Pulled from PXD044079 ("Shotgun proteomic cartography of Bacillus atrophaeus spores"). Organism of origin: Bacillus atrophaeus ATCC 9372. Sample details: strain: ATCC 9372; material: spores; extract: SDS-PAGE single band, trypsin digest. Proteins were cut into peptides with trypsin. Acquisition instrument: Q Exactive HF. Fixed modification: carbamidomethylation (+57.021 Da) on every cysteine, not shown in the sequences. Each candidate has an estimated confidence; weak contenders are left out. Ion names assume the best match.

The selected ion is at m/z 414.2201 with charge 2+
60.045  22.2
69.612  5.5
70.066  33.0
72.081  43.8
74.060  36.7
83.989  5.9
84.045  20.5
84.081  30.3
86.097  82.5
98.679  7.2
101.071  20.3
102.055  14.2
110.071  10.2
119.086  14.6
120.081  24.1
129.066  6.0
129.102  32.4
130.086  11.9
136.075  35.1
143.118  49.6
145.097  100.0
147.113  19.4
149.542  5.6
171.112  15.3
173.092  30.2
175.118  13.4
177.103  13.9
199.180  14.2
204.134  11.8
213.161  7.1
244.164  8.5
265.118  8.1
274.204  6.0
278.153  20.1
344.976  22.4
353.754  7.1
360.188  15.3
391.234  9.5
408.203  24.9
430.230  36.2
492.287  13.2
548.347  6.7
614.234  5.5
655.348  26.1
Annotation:
74.060,a1
84.081,K-NH3 immonium
86.097,L/I immonium
129.102,y1-H2O
130.086,y1-NH3
136.075,Y immonium
145.097,a2
147.113,y1
173.092,b2
265.118,internal YT
278.153,y2
391.234,y3
492.287,y4
655.348,y5
Candidates: {"TAYTLMK": "firm"}
Matched intensity: 48%
Bond coverage: 5 of 6
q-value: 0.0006
Protein: Penicillin-binding protein 1 (BATR1942_02680, A0ABN3Z7L4)
Residues: 301-307
Measured neutral mass: 826.426 Da
Stretches of unproven order: T1-A2